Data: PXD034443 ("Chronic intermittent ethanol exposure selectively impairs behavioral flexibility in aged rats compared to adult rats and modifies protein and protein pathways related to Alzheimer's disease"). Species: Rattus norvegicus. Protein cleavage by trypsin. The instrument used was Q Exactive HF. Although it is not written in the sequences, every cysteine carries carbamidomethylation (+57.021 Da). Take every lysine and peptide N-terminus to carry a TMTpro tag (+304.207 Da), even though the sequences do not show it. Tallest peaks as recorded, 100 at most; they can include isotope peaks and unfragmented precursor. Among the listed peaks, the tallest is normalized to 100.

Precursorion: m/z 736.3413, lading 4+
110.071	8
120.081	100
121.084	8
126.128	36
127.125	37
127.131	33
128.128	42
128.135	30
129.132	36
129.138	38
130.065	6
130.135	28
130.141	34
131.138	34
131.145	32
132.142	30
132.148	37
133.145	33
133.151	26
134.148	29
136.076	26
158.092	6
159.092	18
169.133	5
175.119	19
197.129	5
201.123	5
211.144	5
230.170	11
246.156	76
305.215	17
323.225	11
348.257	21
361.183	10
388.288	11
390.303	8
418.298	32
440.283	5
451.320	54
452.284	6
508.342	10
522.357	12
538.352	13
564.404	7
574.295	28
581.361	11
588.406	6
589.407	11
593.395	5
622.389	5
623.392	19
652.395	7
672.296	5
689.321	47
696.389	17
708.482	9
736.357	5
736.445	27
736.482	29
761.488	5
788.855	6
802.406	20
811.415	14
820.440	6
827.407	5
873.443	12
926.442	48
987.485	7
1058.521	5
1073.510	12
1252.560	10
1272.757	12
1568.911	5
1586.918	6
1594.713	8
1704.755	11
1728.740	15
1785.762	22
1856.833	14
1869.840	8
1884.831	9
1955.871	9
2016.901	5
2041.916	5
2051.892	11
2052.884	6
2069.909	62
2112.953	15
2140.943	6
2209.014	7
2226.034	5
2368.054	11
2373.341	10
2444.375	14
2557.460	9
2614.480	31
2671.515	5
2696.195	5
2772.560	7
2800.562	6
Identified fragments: 120.08 (immonium F) | 121.08 (immonium F isotope) | 126.13 (reporter ion) | 127.13 (reporter ion) | 127.13 (reporter ion) | 128.13 (reporter ion) | 128.14 (reporter ion) | 129.13 (reporter ion) | 129.14 (reporter ion) | 130.14 (reporter ion) | 130.14 (reporter ion) | 131.14 (reporter ion) | 131.15 (reporter ion) | 132.14 (reporter ion) | 132.15 (reporter ion) | 133.15 (reporter ion) | 133.15 (reporter ion) | 134.15 (reporter ion) | 136.08 (immonium Y) | 158.09 (y_1-NH3) | 175.12 (y_1) | 246.16 (y_2) | 305.22 (intact tag) | 361.18 (y_3) | 390.30 (a_1) | 418.30 (b_1) | 574.30 (y_5) | 581.36 (b_2) | 672.30 (y_6-NH3) | 689.32 (y_6) | 696.39 (b_3) | 788.86 (y_15-H2O^2) | 802.41 (y_7) | 811.42 (b_4) | 873.44 (y_8) | 926.44 (b_5) | 987.49 (y_9) | 1058.52 (y_10) | 1073.51 (b_6) | 1594.71 (y_15) | 1704.76 (y_16-H2O) | 1728.74 (b_11) | 1785.76 (b_12) | 1856.83 (a_13) | 1869.84 (y_17) | 1884.83 (b_13) | 1955.87 (b_14) | 2016.90 (y_18) | 2041.92 (a_15) | 2051.89 (b_15-H2O) | 2052.88 (b_15-H2O isotope) | 2069.91 (b_15) | 2112.95 (a_16) | 2140.94 (b_16)
Peptide: IYDDDFFQNLDGVANALDNVDAR plus a calcium ion in place of two protons (+37.947 Da), site not determined
Match confidence: 90%
Close rivals: none found
Protein: Ubiquitin-like modifier-activating enzyme 1 (Uba1, Q5U300)
Residues: 559-581